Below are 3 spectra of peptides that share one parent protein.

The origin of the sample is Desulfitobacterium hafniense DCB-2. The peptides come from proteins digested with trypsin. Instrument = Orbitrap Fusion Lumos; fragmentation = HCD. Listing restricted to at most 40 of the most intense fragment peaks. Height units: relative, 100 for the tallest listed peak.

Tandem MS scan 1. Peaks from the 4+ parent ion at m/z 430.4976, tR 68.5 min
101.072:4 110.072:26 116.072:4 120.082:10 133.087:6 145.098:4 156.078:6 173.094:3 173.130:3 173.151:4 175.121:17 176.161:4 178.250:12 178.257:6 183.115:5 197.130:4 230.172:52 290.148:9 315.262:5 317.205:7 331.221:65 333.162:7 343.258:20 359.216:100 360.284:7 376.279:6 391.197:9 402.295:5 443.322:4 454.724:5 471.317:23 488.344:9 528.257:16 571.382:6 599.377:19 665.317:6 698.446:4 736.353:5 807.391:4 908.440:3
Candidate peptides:
1) (tmt)-LQQVITAAHHTN(deam)R, confident, 99%
Interpreted peaks: 175.121 is y(1) +R, 290.148 is y(2) +N(deam), 391.197 is y(3) +T, 528.257 is y(4) +H, 665.317 is y(5) +H, 333.162 is y(5)^2, 736.353 is y(6) +A, 807.391 is y(7) +A, 908.440 is y(8) +T, 454.724 is y(8)^2, 343.258 is b(1) +(tmt)-L, 471.317 is b(2) +Q, 599.377 is b(3) +Q, 698.446 is b(4) +V, 315.262 is a(1), 443.322 is a(2), 571.382 is a(3), 101.072 is Q immonium, 110.072 is H immonium, 230.172 is whole tag

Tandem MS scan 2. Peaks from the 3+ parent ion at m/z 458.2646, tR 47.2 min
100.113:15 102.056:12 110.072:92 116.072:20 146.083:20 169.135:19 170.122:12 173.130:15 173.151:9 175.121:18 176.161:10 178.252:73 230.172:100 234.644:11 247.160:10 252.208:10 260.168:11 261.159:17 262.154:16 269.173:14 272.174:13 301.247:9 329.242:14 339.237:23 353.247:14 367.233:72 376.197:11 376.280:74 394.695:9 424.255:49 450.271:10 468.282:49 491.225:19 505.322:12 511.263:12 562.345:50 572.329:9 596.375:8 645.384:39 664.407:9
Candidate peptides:
1) (tmt)-HTPVM(ox)GEK(tmt), confident, 98%
Interpreted peaks: 376.280 is y(1) +K(tmt), 505.322 is y(2) +E, 562.345 is y(3) +G, 367.233 is b(1) +(tmt)-H, 468.282 is b(2) +T, 234.644 is b(2)^2, 664.407 is b(4) +PV, 645.384 is y(4)-64, 450.271 is b(2)-18, 339.237 is a(1), 102.056 is E immonium, 110.072 is H immonium, 230.172 is whole tag

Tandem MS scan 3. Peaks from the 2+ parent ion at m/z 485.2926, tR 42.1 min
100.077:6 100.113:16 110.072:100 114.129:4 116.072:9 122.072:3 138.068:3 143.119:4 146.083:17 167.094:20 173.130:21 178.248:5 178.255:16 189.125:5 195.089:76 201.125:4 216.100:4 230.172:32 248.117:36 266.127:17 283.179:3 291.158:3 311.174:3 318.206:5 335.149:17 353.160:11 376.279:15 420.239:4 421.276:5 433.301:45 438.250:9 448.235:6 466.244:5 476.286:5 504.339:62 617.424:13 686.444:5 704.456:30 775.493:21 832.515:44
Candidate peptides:
1) HGASIAGK(tmt), confident, 99%
Interpreted peaks: 376.279 is y(1) +K(tmt), 433.301 is y(2) +G, 504.339 is y(3) +A, 617.424 is y(4) +I, 704.456 is y(5) +S, 775.493 is y(6) +A, 832.515 is y(7) +G, 195.089 is b(2) +HG, 266.127 is b(3) +A, 353.160 is b(4) +S, 466.244 is b(5) +I, 686.444 is y(5)-18, 248.117 is b(3)-18, 335.149 is b(4)-18, 448.235 is b(5)-18, 167.094 is a(2), 438.250 is a(5), 476.286 is prec-18^2, 173.130 is int(SI-28), 201.125 is int(SI), 216.100 is int(GAS), 110.072 is H immonium, 230.172 is whole tag

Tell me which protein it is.
Ribonuclease J (rnj, B8FQY7).

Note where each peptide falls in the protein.
HTPVMGEK (166-173), LQQVITAAHHTNR (236-248), HGASIAGK (425-432).

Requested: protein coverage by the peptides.
Of 554 residues, they cover 29 (5%).